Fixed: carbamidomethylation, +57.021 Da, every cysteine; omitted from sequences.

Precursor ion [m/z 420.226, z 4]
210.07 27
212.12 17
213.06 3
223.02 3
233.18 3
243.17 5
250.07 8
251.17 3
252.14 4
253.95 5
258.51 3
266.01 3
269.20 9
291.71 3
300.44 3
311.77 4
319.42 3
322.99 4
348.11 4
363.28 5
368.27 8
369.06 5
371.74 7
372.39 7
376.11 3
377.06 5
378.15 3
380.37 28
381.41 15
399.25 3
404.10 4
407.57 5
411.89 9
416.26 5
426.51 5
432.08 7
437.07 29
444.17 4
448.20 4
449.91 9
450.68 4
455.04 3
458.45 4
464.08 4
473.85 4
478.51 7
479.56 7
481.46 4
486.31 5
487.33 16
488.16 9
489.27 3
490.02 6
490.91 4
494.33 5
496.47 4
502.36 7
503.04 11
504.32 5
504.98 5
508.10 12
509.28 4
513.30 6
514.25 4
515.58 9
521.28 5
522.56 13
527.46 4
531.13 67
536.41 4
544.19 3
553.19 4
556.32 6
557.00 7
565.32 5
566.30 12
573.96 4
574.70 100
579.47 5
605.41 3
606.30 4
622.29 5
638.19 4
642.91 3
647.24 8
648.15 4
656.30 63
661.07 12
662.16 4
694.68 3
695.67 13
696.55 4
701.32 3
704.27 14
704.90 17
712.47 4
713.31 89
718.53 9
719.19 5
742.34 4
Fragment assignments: y9 2+ = 574.70 | y11 2+ = 713.31 | y8 2+ or b5 = 531.13 | y10 2+ = 656.30 | y5 2+ = 380.37 | y7 2+ = 487.33 | y12 3+ = 508.10 | b4 = 368.27 | y3 = 494.33
Peptide matches:
* VGPNYSSTLHKYRR - 0.99
Modifications: none
Chemical formula: C74H116N24O21
Intensity explained: 41%
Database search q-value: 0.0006
From protein: Uncharacterized protein (tag-18, Q22508)
Protein positions: 44-57
Measured neutral mass: 1676.875 Da

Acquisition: The sample was prepared from Caenorhabditis elegans. The study profiles the amyloid proteome of Caenorhabditis elegans, comparing wild-type (N2) worms with an mstr strain. Amyloids were enriched from young adult worms and analysed by bottom-up proteomics. Enzyme used for proteolysis: trypsin. Which instrument and fragmentation? Orbitrap Fusion Lumos and HCD. Fragments were measured at unit resolution, so match them within 0.5 m/z.